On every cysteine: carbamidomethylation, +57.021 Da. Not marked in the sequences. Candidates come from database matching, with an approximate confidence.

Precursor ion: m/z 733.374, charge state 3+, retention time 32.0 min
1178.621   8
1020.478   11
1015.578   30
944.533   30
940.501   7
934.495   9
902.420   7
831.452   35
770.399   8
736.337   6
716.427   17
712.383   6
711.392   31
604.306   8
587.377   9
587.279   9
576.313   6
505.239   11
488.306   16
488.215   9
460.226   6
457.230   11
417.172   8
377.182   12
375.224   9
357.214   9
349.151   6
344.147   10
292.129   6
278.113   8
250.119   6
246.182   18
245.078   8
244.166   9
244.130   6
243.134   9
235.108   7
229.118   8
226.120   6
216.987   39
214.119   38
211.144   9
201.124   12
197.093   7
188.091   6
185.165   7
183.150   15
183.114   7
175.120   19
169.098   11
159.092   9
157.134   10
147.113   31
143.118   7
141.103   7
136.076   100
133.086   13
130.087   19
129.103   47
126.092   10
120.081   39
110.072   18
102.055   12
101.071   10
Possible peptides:
1. VNYAGVSTNNYALDEVLEVK 0.99
PTMs: none
Molecular formula: C97H152N24O34
Intensity explained: 65%
Measured neutral mass: 2197.100 Da
Residues whose order the peaks leave open: V1-N2, A4-G5, S7-N10
Identified fragments: Imm-E 102.055, y1-H2O 129.103, y1-NH3 130.087, Imm-Y 136.076, y1 147.113, b2-NH3 197.093, internal LD-CO 201.124, b2 214.119, internal GVS-H2O 226.120, internal LD 229.118, internal YA 235.108, internal LE 243.134, internal GVS 244.130, internal DE 245.078, y2 246.182, internal NY-CO 250.119, internal NY 278.113, internal YAG 292.129, internal DEV 344.147, internal NYA 349.151, y3-H2O 357.214, y3 375.224, b3 377.182, internal STNN 417.172, internal LDEV 457.230, b5-NH3 488.215, y4 488.306, b5 505.239, a6 576.313, b6-NH3 587.279, y5 587.377, b6 604.306, y6 716.427, y7 831.452, y8 944.533, y9 1015.578, b10 1020.478, y10 1178.621

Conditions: Organism(s): Zea mays. Conditions of this sample: strain: Qingnong-11; material: young leaves; time: four-leaf stage; setting: greenhouse, 25 °C; extract: anti-malonyllysine antibody enrichment of tryptic peptides. enzyme=trypsin. Spectra were recorded on Q Exactive Plus using HCD fragmentation.